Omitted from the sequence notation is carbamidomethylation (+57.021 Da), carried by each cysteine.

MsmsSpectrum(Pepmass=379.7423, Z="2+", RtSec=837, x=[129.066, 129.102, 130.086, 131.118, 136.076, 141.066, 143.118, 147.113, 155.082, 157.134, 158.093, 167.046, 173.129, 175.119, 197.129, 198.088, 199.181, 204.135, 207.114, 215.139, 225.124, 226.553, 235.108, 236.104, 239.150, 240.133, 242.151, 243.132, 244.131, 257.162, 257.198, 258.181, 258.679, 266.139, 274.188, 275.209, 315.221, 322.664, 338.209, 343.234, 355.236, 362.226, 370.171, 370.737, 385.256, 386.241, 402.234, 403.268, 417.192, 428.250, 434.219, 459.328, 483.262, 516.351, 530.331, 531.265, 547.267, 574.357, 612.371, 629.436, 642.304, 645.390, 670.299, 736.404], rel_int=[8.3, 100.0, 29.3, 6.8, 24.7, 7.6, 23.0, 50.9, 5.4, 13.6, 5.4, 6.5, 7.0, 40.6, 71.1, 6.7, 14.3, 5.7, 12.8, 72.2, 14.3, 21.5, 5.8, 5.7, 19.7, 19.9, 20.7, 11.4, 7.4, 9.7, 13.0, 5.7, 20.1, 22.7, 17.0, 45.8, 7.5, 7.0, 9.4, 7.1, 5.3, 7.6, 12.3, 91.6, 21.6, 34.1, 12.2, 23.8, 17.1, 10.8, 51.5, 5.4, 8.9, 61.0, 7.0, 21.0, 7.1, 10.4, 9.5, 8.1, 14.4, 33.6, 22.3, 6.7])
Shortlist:
  IAAVEKK: 35%
  AGIIKEK: 20%
  QLVSIAK: 20%
The fragments do not clearly separate these candidates.
Observed mass: 757.470 Da
Labelled peaks (top candidate): 129.102 y1-H2O; 130.086 y1-NH3; 147.113 y1; 157.134 a2; 242.151 internal AAV; 257.198 y2-H2O; 258.181 y2-NH3; 275.209 y2; 355.236 b4; 370.737 prec-H2O^2; 386.241 y3-H2O; 428.250 internal AVEK; 574.357 y5; 612.371 b6; 645.390 y6

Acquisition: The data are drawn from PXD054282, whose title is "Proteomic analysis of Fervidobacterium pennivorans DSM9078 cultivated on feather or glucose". The sample was sourced from Fervidobacterium pennivorans DSM 9078. Conditions of this sample: strain: DSM 9078; genome: CP003260. Digestion of the proteins employed trypsin. Instrument = Orbitrap Exploris 480.